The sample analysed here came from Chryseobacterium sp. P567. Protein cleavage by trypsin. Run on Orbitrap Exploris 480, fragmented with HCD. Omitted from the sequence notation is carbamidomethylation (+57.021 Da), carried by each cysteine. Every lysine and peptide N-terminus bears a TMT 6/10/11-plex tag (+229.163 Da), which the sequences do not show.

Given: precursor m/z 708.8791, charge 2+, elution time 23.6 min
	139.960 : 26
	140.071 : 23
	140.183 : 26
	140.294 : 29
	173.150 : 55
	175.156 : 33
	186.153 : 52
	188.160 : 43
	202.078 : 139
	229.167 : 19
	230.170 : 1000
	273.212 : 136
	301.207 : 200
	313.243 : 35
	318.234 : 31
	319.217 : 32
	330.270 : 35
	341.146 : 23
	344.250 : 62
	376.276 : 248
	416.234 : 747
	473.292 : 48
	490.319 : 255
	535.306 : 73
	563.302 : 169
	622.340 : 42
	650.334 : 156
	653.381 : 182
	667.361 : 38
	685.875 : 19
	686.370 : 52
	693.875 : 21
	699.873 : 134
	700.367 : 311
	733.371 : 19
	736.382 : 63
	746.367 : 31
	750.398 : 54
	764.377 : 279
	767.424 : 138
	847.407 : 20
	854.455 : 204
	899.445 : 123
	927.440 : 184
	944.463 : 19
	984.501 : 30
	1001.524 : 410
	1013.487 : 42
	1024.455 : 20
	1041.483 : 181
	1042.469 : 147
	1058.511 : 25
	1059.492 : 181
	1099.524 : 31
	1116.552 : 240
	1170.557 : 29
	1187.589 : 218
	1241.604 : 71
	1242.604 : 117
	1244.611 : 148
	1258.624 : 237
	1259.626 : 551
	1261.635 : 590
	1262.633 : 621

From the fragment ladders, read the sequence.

Since the precursor at m/z 708.8791 has charge 2+, its neutral mass is 1415.744 Da.

Starting from water plus a proton (19.018), the y series reads from the C-terminus:
y1 376.276: +357.258 = K(+229.16)
y2 490.319: +114.043 = N
y3 653.381: +163.062 = Y
y4 767.424: +114.043 = N
y5 854.455: +87.031 = S
y6 1001.524: +147.069 = F
y7 1116.552: +115.028 = D
Remaining mass between the last y ion and MH+: 300.20 = A with the terminal +229.16

b series, read from the N-terminus, starting from a proton (1.007):
b1 301.207: +300.200 = A with the terminal +229.16
b2 416.234: +115.027 = D
b3 563.302: +147.068 = F
b4 650.334: +87.032 = S
b5 764.377: +114.043 = N
b6 927.440: +163.063 = Y
b7 1041.483: +114.043 = N
MH+ minus water minus the last b ion: 357.26 = K(+229.16)

Peptide match ADFSNYNK; calc. mass 1415.745 Da.

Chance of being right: 99%
Fragment annotation:
m/z 376.276: y1
m/z 490.319: y2
m/z 653.381: y3
m/z 767.424: y4
m/z 854.455: y5
m/z 1001.524: y6
m/z 1116.552: y7
m/z 301.207: b1
m/z 416.234: b2
m/z 563.302: b3
m/z 650.334: b4
m/z 764.377: b5
m/z 927.440: b6
m/z 1041.483: b7
m/z 473.292: y2-17
m/z 750.398: y4-17
m/z 984.501: y6-17
m/z 1099.524: y7-17
m/z 746.367: b5-18
m/z 1024.455: b7-17
m/z 273.212: a1
m/z 535.306: a3
m/z 622.340: a4
m/z 736.382: a5
m/z 899.445: a6
m/z 1013.487: a7
m/z 699.873: p-18^2
m/z 700.367: p-17^2
m/z 230.170: cleaved tag